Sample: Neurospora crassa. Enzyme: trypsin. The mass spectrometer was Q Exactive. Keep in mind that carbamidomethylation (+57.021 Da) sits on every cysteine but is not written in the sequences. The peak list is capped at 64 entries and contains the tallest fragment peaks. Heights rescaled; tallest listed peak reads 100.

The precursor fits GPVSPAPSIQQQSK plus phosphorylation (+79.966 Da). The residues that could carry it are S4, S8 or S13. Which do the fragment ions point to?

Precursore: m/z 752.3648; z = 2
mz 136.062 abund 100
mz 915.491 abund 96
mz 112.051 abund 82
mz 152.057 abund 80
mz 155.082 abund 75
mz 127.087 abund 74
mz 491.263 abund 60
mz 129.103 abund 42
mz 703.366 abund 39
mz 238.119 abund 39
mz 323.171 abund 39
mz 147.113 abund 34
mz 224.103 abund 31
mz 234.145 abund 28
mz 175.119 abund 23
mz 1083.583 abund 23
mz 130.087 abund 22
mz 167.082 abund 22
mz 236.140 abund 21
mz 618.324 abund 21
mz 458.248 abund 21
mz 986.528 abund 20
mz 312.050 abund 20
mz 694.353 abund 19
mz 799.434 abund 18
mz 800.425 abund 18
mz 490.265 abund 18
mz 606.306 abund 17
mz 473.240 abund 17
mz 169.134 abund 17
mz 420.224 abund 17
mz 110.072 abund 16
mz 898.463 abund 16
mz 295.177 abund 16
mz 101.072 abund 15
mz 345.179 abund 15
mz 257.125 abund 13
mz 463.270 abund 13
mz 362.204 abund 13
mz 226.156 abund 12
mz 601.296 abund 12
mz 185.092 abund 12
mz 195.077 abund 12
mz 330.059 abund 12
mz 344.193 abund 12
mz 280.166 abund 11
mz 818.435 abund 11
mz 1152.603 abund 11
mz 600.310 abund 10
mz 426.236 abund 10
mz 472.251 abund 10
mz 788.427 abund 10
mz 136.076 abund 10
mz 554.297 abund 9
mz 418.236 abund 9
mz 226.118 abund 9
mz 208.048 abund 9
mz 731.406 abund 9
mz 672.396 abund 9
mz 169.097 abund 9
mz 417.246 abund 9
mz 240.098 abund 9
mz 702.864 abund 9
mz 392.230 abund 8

Localized to S4: GPVS[Phospho]PAPSIQQQSK. y8(2+) at 458.248, y8 at 915.491 and y10 at 1083.583 can be matched with the modification on S4, but not with it on S8. Evidence: y2 at 234.145, y8 at 915.491 and y10 at 1083.583. Fits S4. Does not fit S13.

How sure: 99%
Fragment ions:
101.072,imm(Q)
127.087,a2
129.103,y1-18
130.087,y1-17
147.113,y1
155.082,b2
167.082,PS-18 internal
169.097,PA internal
185.092,PS internal
226.156,a3
234.145,y2
236.140,b3-18
257.125,QQ internal
323.171,b4-98
344.193,y3-18
345.179,y3-17
362.204,y3
420.224,b5-98
426.236,PSIQ internal
458.248,y8(2+)
472.251,y4-18
473.240,y4-17
490.265,y4
491.263,b6-98
554.297,PSIQQ internal
600.310,y5-18
601.296,y5-17
618.324,y5
731.406,y6
788.427,b9-98
800.425,y7-18
818.435,y7
898.463,y8-17
915.491,y8
986.528,y9
1083.583,y10
1152.603,y11-98